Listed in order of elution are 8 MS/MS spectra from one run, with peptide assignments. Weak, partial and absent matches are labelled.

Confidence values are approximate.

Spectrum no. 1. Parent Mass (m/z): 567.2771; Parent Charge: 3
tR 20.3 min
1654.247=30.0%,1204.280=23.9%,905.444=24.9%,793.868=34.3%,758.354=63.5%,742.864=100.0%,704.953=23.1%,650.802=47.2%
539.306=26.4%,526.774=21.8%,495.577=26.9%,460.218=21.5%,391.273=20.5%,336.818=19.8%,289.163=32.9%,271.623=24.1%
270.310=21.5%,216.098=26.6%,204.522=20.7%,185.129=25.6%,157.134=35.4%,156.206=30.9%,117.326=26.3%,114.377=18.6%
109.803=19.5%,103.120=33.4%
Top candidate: LASQACRTNP[+15.9949]CLHGGR (confidence 0.35)
Observed mass: 1698.809 Da
Interpreted peaks:
mz,ion
289.16,y3
539.31,y5
650.80,y12^2
758.35,y14^2
793.87,y15^2
185.13,b2
157.13,a2

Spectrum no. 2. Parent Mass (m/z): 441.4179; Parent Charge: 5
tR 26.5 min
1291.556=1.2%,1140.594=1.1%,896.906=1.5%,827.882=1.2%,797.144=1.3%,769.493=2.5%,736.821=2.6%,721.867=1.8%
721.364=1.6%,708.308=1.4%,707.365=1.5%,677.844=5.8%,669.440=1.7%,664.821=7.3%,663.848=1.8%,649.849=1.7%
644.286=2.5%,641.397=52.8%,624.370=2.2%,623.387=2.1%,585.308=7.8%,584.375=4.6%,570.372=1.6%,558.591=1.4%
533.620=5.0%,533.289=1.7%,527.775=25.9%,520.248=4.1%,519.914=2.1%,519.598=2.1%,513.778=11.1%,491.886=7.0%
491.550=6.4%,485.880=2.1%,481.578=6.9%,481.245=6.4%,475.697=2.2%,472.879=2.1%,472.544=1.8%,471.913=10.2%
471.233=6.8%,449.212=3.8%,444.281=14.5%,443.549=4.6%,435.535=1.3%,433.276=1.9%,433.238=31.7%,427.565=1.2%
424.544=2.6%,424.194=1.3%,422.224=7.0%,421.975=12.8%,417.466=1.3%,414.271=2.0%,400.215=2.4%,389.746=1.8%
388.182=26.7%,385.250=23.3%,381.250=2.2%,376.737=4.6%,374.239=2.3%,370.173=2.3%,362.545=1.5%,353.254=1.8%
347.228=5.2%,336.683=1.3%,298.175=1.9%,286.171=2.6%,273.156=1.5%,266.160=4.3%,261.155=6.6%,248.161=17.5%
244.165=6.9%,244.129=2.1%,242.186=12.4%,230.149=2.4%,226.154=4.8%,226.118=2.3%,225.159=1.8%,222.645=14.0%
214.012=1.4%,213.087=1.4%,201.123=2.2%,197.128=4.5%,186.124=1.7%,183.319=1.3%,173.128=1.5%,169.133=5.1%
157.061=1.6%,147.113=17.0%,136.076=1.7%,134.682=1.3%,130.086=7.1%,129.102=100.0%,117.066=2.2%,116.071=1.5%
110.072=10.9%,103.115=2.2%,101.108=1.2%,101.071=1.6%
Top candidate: HKVYAC[+119.0041]EVTHQGLSSPVTK (confidence 0.35)
Observed mass: 2202.053 Da
Interpreted peaks:
mz,ion
147.11,y1
248.16,y2
347.23,y3
444.28,y4
222.65,y4^2
266.16,b2
475.70,b7^2
644.29,b10^2
708.31,b11^2
472.54,b11^3
736.82,b12^2
491.55,b12^3
129.10,y1-18
130.09,y1-17
230.15,y2-18
116.07,y2-17^2
827.88,b14-18^2
101.07,imm(Q)
101.11,imm(K)
110.07,imm(H)
136.08,imm(Y)
472.88,b11^3 isotope
491.89,b12^3 isotope

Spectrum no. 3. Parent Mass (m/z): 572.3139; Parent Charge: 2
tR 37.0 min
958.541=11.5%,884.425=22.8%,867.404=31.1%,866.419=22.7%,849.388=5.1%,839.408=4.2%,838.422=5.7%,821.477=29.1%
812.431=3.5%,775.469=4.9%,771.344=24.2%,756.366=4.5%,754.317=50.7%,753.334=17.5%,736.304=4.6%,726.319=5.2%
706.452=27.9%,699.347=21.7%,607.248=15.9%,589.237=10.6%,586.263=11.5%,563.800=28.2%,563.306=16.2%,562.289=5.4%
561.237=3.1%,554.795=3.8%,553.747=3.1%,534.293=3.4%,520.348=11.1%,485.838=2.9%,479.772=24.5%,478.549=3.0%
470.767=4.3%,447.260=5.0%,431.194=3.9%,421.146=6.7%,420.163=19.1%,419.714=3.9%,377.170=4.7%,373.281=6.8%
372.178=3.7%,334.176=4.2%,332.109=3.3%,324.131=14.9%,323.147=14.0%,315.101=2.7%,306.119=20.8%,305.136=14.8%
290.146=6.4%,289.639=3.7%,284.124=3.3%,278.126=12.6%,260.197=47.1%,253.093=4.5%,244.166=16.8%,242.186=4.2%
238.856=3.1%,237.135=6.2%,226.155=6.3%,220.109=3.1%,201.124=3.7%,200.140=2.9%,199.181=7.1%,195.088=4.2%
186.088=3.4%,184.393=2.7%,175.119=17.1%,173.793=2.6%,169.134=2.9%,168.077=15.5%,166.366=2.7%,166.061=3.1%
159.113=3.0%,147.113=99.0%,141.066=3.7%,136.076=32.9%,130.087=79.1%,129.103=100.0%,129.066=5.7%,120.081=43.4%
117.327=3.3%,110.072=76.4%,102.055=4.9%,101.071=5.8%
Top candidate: QGHN[Deamidated]SVFLIK (confidence 0.99)
Organism: Homo sapiens
Observed mass: 1142.613 Da
Residues the ladder does not order: Q1-G2, S5-V6
Interpreted peaks:
mz,ion
147.11,y1
260.20,y2
373.28,y3
520.35,y4
706.45,y6
821.48,y7
958.54,y8
479.77,y8^2
186.09,b2
323.15,b3
771.34,b7
884.43,b8
129.10,y1-18
130.09,y1-17
242.19,y2-18
470.77,y8-18^2
168.08,b2-18
305.14,b3-18
306.12,b3-17
420.16,b4-18
421.15,b4-17
607.25,b6-17
753.33,b7-18
754.32,b7-17
377.17,b7-18^2
866.42,b8-18
867.40,b8-17
101.07,a1
563.31,precursor-18^2
563.80,precursor-17^2
195.09,internal GH
253.09,internal HN[Deamidated]
334.18,internal SVF
447.26,internal SVFL
110.07,imm(H)
120.08,imm(F)

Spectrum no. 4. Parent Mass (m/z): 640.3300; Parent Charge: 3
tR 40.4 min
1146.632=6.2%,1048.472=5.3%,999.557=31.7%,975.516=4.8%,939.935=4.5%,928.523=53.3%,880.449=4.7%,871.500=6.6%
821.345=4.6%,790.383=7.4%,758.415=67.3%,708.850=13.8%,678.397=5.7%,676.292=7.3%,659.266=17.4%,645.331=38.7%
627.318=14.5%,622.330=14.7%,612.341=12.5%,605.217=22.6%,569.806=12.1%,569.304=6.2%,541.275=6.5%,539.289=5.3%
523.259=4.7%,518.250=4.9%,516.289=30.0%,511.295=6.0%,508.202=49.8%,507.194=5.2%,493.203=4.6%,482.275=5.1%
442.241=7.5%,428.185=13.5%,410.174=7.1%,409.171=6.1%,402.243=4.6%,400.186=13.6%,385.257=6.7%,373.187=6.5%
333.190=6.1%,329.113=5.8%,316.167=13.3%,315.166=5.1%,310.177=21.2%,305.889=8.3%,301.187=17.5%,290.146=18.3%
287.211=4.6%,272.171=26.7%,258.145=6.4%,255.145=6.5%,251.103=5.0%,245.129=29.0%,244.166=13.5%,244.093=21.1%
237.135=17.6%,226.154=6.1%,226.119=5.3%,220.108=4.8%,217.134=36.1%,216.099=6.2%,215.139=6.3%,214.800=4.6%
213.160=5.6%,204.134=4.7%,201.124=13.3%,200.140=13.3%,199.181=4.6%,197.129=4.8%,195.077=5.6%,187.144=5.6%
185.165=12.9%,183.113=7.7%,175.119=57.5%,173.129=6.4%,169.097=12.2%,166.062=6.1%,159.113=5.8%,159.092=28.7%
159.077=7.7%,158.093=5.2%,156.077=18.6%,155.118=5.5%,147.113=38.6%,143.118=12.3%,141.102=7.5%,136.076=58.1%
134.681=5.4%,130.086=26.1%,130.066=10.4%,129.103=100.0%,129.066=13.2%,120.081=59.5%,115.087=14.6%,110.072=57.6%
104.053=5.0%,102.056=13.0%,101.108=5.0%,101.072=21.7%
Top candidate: CTP[+15.9949]RVCPFAGILENGAVR (confidence 0.35)
Observed mass: 1917.968 Da
Interpreted peaks:
mz,ion
175.12,y1
402.24,y4
516.29,y5
645.33,y6
758.42,y7
871.50,y8
928.52,y9
999.56,y10
1146.63,y11
676.29,b6
1048.47,b10
158.09,y1-17
627.32,y6-18
659.27,b6-17
316.17,internal PFA
373.19,internal PFAG
102.06,imm(E)
120.08,imm(F)

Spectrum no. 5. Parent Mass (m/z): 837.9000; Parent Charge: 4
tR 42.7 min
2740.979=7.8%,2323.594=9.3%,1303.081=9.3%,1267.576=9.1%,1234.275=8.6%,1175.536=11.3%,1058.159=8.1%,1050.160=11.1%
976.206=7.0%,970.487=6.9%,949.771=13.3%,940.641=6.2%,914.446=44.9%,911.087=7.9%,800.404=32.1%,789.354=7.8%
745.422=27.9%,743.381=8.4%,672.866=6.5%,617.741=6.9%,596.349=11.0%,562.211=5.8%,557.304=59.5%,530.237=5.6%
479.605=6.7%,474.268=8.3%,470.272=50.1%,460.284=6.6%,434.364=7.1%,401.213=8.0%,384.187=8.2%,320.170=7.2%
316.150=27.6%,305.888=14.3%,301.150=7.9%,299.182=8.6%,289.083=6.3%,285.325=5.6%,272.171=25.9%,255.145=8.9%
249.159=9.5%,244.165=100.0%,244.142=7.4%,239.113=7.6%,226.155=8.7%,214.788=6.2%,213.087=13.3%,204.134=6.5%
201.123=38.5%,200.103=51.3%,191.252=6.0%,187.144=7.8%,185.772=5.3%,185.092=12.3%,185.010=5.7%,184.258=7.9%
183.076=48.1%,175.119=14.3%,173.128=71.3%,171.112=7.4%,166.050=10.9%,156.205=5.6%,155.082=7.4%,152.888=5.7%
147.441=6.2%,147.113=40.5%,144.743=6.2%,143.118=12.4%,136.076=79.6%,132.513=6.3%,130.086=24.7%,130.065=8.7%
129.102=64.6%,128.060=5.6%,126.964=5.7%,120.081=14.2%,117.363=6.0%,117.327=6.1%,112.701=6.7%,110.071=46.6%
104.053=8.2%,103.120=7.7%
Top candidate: SIDVACHP[+15.9949]GYALPKAQTTVTCMENGWSPTPR isolated at M+2 (confidence 0.55); else SIDVACHPGYALPKAQTTVTCM[+15.9949]ENGWSPTPR isolated at M+2 (confidence 0.25)
The site of the modification is ambiguous.
Organism: Homo sapiens
Observed mass: 3347.571 Da (M+2 peak)
Interpreted peaks, taking the likeliest candidate:
mz,ion
175.12,y1
272.17,y2
470.27,y4
557.30,y5
743.38,y6
800.40,y7
914.45,y8
201.12,b2
316.15,b3
1058.16,b30^3
255.15,y2-17
173.13,a2
301.15,internal AQT
104.05,imm(M)
110.07,imm(H)
136.08,imm(Y)

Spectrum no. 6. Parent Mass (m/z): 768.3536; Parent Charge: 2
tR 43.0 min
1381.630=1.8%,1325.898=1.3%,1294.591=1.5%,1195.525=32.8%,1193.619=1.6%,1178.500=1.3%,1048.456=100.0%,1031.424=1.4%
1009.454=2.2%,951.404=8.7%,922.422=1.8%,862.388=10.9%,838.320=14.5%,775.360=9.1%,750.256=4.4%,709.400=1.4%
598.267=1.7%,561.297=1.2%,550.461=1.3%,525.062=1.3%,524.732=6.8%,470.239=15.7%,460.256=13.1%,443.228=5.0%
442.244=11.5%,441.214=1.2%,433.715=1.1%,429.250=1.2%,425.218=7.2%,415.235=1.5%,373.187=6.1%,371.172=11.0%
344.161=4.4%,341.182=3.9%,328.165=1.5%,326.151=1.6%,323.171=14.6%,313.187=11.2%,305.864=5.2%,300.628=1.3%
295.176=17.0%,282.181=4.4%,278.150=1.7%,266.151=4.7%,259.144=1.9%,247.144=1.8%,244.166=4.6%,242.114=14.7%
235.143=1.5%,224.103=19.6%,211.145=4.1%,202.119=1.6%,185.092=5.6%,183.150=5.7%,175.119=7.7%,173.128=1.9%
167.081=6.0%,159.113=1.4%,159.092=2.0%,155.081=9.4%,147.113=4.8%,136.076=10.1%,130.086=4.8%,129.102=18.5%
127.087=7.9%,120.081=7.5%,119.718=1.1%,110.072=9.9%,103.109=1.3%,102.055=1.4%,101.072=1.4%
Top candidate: GPSVFPLAPC[+305.0682]SR (confidence 0.40)
Observed mass: 1534.693 Da
Interpreted peaks:
mz,ion
175.12,y1
838.32,y5
951.40,y6
1048.46,y7
524.73,y7^2
1195.53,y8
598.27,y8^2
1294.59,y9
1381.63,y10
155.08,b2
242.11,b3
341.18,b4
750.26,y4-17
1031.42,y7-17
1178.50,y8-17
224.10,b3-18
323.17,b4-18
470.24,b5-18
127.09,a2
313.19,a4
167.08,internal PS-18
183.15,internal PL-28
185.09,internal PS
211.15,internal PL
247.14,internal VF
282.18,internal PLA
429.25,internal FPLA
120.08,imm(F)

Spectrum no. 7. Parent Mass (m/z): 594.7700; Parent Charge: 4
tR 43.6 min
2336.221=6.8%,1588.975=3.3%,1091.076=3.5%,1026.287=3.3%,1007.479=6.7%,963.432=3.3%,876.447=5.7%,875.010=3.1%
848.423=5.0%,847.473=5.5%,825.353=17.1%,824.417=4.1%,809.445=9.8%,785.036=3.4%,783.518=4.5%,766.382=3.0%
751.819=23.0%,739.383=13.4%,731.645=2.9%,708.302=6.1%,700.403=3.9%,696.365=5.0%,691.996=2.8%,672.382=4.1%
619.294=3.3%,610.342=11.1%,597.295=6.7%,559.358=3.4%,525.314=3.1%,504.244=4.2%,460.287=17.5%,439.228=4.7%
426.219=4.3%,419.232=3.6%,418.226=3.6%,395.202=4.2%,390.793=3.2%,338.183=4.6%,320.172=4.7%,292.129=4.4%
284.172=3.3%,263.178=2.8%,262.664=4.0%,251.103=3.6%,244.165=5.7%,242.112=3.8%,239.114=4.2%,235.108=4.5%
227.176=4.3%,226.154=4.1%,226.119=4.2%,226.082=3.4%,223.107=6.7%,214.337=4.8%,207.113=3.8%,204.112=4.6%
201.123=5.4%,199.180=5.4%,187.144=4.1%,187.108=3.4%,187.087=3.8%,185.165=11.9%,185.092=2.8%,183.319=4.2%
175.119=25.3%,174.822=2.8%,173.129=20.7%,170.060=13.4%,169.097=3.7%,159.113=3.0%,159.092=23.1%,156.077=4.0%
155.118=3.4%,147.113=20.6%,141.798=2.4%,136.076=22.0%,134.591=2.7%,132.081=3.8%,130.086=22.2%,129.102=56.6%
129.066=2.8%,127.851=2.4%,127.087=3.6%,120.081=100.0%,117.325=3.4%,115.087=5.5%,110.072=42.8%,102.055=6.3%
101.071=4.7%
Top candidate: WQQGNIFSC[+119.0041]SVMHEALHNR (confidence 0.40)
Observed mass: 2375.051 Da
Interpreted peaks:
mz,ion
175.12,y1
426.22,y3
610.34,y5
739.38,y6
876.45,y7
1007.48,y8
504.24,y8^2
597.30,y10^2
708.30,y11^2
751.82,y12^2
825.35,y13^2
101.07,imm(Q)
102.06,imm(E)
110.07,imm(H)
120.08,imm(F)
159.09,imm(W)

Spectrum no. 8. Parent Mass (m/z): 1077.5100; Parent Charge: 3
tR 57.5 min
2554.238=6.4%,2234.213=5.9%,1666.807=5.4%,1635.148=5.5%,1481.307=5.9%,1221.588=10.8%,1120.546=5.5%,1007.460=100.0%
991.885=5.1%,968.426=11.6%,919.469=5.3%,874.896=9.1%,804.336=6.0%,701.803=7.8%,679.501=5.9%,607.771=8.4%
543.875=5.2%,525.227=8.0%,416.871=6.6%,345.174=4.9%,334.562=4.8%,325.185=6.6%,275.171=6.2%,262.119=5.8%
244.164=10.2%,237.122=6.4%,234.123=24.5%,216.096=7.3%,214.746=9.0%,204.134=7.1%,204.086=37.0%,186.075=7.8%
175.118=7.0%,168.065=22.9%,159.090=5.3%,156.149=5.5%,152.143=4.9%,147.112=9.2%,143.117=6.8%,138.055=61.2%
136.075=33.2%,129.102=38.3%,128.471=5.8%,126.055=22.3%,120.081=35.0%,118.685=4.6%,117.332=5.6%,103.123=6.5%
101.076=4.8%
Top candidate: NFPPSQDASGDLYTTSSQLTLPATQC[+119.0041]LAGK (confidence 0.35)
Observed mass: 3229.508 Da
Interpreted peaks:
mz,ion
147.11,y1
204.13,y2
275.17,y3
1007.46,y9
1120.55,y10
1221.59,y11
262.12,b2
129.10,y1-18
234.12,a2
216.10,internal ASG
525.23,internal PPSQD
120.08,imm(F)
136.08,imm(Y)

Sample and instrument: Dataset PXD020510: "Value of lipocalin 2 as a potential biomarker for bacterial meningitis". Source species: Homo sapiens. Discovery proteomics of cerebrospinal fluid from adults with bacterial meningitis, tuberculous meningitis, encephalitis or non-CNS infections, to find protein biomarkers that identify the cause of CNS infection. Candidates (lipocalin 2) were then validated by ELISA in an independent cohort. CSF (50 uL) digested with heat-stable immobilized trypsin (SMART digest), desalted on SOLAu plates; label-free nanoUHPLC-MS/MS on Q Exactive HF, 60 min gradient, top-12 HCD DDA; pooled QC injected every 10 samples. Conditions of this sample: material: cerebrospinal fluid. The proteins were cleaved with trypsin. The data come from Q Exactive HF.